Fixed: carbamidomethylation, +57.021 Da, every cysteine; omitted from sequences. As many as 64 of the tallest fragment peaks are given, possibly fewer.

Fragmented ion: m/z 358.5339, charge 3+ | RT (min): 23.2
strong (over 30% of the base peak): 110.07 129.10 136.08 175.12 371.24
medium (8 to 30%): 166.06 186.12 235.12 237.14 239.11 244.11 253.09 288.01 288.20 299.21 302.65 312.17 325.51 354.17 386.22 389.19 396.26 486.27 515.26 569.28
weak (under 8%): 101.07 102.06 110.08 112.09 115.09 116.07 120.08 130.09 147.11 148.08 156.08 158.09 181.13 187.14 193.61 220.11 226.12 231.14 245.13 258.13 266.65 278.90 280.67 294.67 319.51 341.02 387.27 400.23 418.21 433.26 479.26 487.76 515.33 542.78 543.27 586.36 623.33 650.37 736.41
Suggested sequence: VHTLHDPVR
Confidence: 99%
PTMs: none
Chemical formula: C47H76N16O13
Calculated mass: 1072.5778 Da
Share of listed intensity explained: 40%
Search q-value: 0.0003
Observed mass: 1072.580 Da
Order not fixed by the main ion series: P7-V8
Assignments: 110.07 Imm-H; 371.24 y3+; 175.12 y1+; 312.17 y5++; 186.12 y3++; 237.14 b2+; 486.27 y4+; 325.51 y8+++; 158.09 y1-NH3+; 487.76 y8++; 294.67 b5++; 433.26 b4-H2O+; 623.33 y5+; 112.09 Imm-R-NH3; 736.41 y6+

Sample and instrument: Digestion enzyme: trypsin. Spectra from Q Exactive, fragmentation method HCD.